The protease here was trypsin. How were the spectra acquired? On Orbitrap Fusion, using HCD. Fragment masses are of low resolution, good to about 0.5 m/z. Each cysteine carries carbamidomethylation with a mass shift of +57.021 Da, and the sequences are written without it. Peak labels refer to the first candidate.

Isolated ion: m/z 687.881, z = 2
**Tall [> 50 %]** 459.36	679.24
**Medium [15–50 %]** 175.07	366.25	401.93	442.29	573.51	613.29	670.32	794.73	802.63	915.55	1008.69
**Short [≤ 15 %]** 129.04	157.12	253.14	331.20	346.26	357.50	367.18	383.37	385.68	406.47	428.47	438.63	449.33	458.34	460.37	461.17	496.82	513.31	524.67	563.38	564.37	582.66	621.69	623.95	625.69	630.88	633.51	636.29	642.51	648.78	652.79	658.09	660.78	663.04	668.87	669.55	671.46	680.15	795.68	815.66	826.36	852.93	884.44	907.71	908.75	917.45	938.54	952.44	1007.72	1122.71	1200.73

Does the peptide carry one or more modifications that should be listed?
Negative.

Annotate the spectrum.
157.12,y1-H2O
175.07,y1
331.20,y2
401.93,y6++
458.34,b4
459.36,y7++
573.51,b5
623.95,y10++
669.55,b6-NH3
679.24,prec-H2O++
802.63,y6
884.44,b8
917.45,y7
1200.73,b10

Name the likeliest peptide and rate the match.
KLTDDLVVCRR
Reliability: highly likely

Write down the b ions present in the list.
b4, b5, b8 and b10.

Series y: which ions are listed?
y1, y2, y6, y7 and y10.

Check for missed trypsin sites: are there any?
2 missed, following K1 and R10.

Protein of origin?
DNA-directed RNA polymerase subunit beta (rpoB, A9W8N8), residues 636 to 646.